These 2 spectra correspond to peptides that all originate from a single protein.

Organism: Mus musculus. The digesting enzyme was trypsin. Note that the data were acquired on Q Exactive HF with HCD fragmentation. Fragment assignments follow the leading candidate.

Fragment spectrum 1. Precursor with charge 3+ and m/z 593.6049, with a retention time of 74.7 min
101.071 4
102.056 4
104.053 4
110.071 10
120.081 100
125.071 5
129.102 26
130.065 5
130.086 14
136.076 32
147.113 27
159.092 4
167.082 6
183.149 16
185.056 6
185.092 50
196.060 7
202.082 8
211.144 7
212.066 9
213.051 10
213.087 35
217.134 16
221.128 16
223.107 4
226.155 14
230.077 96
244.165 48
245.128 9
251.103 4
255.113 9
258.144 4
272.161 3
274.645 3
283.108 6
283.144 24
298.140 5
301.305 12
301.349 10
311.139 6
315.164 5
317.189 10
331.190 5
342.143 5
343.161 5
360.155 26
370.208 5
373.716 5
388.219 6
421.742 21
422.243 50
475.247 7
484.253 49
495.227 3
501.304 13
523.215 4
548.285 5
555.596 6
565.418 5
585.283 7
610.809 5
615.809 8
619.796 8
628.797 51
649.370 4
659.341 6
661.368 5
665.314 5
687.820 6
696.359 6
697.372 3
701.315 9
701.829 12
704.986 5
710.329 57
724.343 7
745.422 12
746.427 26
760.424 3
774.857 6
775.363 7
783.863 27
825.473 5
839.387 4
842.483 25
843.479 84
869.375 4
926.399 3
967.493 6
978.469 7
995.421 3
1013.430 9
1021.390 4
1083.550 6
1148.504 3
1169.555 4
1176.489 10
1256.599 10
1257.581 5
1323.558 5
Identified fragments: 147.113 [y1 +K], 244.165 [y2 +P], 388.219 [y4 +GS], 967.493 [y8], 484.253 [y8++], 1169.555 [y10 +SD], 585.283 [y10++], 1256.599 [y11 +S], 628.797 [y11++], 710.329 [y12++ +Y], 783.863 [y13++ +F], 213.087 [b2 +DP], 360.155 [b3 +F], 523.215 [b4 +Y], 129.102 [y1-H2O], 130.086 [y1-NH3], 226.155 [y2-H2O], 370.208 [y4-H2O], 475.247 [y8-H2O++], 619.796 [y11-H2O++], 774.857 [y13-H2O++], 342.143 [b3-H2O], 185.092 [a2], 217.134 [int(PF-CO)], 223.107 [int(YS-CO)], 245.128 [int(PF)], 251.103 [int(YS)], 283.144 [int(FY-CO)], 311.139 [int(FY)], 102.056 [imm. E], 120.081 [imm. F], 136.076 [imm. Y], 775.363 [y13-H2O++ M+1]
Proposed peptide: DPFYSSDFRFEGSPK
Confidence: 99%

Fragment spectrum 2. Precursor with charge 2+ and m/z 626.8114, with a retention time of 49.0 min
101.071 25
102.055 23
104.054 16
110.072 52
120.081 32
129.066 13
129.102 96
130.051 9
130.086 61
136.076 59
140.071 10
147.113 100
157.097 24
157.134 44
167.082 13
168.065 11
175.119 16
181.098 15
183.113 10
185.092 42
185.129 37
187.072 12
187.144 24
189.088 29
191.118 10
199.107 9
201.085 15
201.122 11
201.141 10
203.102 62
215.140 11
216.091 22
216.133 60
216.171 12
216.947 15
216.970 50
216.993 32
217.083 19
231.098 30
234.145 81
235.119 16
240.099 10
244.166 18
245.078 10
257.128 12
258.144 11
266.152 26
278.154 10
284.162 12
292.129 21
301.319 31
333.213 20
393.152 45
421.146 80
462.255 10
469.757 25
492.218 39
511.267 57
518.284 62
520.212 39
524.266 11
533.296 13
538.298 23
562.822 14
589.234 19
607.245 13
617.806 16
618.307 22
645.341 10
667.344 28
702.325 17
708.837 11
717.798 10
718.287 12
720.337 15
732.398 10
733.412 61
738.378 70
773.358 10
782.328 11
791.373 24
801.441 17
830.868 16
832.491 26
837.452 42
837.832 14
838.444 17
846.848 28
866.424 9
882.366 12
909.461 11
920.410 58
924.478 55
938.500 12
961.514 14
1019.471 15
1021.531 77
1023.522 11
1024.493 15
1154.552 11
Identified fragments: 147.113 [y1 +K], 234.145 [y2 +S], 333.213 [y3 +V], 462.255 [y4 +E], 533.296 [y5 +A], 733.412 [y7 +SL], 832.491 [y8 +V], 421.146 [b4], 520.212 [b5 +V], 607.245 [b6 +S], 720.337 [b7 +L], 791.373 [b8 +A], 920.410 [b9 +E], 1019.471 [b10 +V], 129.102 [y1-H2O], 130.086 [y1-NH3], 216.133 [y2-H2O], 589.234 [b6-H2O], 702.325 [b7-H2O], 773.358 [b8-H2O], 393.152 [a4], 492.218 [a5], 617.806 [precursor-H2O++], 618.307 [precursor-NH3++], 101.071 [imm. Q], 102.055 [imm. E], 110.072 [imm. H]
Proposed peptide: [-17.0265]-QDGHVSLAEVSK
Confidence: 99%
Probably co-isolated: TEPSVAEYTVR, charge 2, m/z 626.31; its peaks: 175.119 [y1], 231.098 [b2], 538.298 [y4], 667.344 [y5], 738.378 [y6], 837.452 [y7], 924.478 [y8], 1021.531 [y9]

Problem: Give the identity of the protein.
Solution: Calmin (Clmn, Q8C5W0).

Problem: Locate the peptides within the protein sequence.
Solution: DPFYSSDFRFEGSPK (441-455), QDGHVSLAEVSK (463-474).

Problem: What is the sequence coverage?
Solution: They account for 27 of the protein's 1052 residues (3%).